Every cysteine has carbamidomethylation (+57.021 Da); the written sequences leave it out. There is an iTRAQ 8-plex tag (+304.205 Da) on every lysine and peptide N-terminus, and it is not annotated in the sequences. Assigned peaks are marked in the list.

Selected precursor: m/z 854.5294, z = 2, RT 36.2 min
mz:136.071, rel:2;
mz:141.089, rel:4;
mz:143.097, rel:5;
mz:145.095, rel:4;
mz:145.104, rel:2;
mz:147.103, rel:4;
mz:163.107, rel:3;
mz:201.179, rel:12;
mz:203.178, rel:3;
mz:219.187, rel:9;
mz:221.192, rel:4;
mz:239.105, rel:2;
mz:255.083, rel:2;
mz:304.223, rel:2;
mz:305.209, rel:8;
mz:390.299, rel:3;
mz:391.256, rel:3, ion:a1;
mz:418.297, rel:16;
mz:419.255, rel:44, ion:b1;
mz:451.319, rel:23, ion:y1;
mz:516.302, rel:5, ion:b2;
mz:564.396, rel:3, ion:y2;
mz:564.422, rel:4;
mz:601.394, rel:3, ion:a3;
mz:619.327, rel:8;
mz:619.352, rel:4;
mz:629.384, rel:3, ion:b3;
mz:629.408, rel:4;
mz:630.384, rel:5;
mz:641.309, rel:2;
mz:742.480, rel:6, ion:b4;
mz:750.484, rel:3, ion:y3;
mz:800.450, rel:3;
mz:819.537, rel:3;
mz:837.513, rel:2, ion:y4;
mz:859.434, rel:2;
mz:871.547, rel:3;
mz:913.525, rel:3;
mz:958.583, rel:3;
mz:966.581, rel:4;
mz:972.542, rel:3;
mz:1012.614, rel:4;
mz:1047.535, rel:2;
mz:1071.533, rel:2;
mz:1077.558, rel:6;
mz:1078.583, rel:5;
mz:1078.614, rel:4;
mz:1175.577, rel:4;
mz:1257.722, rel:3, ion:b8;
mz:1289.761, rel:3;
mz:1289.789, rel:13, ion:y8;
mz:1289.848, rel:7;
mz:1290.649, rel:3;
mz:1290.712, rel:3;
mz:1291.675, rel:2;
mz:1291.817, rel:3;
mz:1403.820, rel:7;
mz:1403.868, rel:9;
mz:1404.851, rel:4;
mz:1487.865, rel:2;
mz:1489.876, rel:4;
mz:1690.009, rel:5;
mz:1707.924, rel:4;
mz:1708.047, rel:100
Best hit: NPILESWIK, 99%
Modified residues: only the fixed ones
Formula: C66[13C]14H130N18[15N]2O20
Intensity explained: 25%
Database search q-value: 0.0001
Organism: Arachis hypogaea
Neutral mass: 1707.044 Da
Residues whose order the peaks leave open: none

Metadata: Species: Arachis hypogaea. Experimental condition: run type: fraction series; material: shell; extract: high-pH reversed-phase peptide fraction; itraq channels: mixed treatment conditions. Digestion: trypsin. The peptides were measured on TripleTOF 5600.